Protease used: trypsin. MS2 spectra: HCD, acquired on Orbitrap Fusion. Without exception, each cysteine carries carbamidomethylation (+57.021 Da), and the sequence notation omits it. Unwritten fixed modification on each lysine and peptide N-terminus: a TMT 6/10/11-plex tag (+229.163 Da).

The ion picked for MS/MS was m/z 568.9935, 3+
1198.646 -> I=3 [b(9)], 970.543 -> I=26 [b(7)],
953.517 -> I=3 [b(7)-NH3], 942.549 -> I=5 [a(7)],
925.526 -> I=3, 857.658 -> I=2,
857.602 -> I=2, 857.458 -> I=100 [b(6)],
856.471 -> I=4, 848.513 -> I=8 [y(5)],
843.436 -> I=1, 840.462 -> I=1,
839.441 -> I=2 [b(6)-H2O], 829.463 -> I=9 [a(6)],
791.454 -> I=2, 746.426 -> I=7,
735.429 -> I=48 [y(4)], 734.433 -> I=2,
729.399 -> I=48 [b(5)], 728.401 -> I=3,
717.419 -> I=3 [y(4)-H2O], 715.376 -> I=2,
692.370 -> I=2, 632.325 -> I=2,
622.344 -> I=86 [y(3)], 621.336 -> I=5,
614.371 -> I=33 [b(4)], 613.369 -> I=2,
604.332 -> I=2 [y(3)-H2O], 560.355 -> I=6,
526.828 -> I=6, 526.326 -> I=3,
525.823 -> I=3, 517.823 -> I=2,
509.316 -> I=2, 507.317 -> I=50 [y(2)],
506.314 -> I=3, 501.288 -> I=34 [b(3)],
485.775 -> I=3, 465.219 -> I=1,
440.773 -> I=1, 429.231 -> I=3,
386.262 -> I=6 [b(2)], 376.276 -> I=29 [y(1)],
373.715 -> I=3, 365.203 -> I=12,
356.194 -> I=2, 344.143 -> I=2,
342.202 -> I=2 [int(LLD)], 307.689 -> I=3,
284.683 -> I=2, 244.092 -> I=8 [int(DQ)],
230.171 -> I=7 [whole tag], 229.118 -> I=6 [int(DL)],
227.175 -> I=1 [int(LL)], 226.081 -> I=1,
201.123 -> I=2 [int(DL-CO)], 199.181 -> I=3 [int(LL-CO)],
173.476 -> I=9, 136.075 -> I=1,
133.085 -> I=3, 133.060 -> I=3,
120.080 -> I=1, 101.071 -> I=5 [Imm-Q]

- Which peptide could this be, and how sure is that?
  GVDLDQLLDMK (prob. 0.99)

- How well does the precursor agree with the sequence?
  Theoretical m/z 568.9917; mass error +3.1 ppm.

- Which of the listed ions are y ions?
  y1, y2, y3, y4 and y5.

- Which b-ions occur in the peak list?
  b2, b3, b4, b5, b6, b7 and b9.

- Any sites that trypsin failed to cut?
  None present.